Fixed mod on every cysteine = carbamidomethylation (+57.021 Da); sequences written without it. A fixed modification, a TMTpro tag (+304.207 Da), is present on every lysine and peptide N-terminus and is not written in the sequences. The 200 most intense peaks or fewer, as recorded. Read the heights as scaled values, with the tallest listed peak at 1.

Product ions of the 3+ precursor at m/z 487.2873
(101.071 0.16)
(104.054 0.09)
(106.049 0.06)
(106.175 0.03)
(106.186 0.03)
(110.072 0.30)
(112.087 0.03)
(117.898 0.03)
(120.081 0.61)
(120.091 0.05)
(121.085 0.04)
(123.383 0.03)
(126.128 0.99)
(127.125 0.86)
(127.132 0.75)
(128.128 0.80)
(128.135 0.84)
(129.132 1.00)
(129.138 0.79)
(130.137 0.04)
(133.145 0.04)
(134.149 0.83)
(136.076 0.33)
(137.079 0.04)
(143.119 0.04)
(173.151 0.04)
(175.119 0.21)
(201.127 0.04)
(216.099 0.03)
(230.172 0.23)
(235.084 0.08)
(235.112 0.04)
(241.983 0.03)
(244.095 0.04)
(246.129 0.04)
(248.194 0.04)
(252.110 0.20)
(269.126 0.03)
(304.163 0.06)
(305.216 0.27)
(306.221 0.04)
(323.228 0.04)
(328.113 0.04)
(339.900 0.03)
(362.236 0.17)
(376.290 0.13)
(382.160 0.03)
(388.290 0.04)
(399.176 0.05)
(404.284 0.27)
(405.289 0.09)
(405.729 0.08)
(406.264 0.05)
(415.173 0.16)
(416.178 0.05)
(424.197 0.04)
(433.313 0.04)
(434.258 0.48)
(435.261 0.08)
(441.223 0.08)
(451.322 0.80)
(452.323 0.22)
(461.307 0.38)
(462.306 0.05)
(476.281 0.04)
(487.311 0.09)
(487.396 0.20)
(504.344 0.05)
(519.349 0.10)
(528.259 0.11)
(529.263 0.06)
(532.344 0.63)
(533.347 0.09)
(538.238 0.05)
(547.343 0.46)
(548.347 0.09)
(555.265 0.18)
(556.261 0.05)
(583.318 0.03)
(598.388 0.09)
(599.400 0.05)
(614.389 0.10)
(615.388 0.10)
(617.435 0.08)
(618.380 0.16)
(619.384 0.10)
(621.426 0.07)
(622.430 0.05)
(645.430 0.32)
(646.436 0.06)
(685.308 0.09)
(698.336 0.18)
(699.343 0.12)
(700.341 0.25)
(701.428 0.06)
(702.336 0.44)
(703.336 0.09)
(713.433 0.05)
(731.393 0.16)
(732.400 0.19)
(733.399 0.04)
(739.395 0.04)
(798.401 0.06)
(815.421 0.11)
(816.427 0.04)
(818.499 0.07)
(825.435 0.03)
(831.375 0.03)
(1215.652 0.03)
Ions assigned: 175.119 = y1, 304.163 = y2, 441.223 = y3, 555.265 = y4, 702.336 = y5, 815.421 = y6, 362.236 = b1, 461.307 = b2, 532.344 = b3, 645.430 = b4, 424.197 = y3-NH3, 538.238 = y4-NH3, 685.308 = y5-NH3, 798.401 = y6-NH3, 433.313 = a2, 504.344 = a3, 617.435 = a4, 110.072 = H immonium, 112.087 = R-NH3 immonium, 120.081 = F immonium, 305.216 = intact tag, 126.128 = reporter ion, 127.125 = reporter ion, 127.132 = reporter ion, 128.128 = reporter ion, 128.135 = reporter ion, 129.132 = reporter ion, 129.138 = reporter ion, 130.137 = reporter ion, 133.145 = reporter ion, 134.149 = reporter ion, 121.085 = F immonium+i, 306.221 = intact tag+i, 462.306 = b2+i, 533.347 = b3+i, 646.436 = b4+i, 703.336 = y5+i, 816.427 = y6+i
Peptide: GVALIFNHER (confidence 99%)
Formula: C60[13C]7H107N17[15N]2O17
Calculated mass: 1458.8268 Da
Mass error: +9.1 ppm
Bonds covered: 9 of 9
Measured neutral mass: 1458.840 Da

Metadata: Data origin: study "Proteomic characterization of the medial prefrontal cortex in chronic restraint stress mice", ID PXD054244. The analysed material came from Mus musculus. The protease used was trypsin. Spectrometer: Orbitrap Fusion Lumos.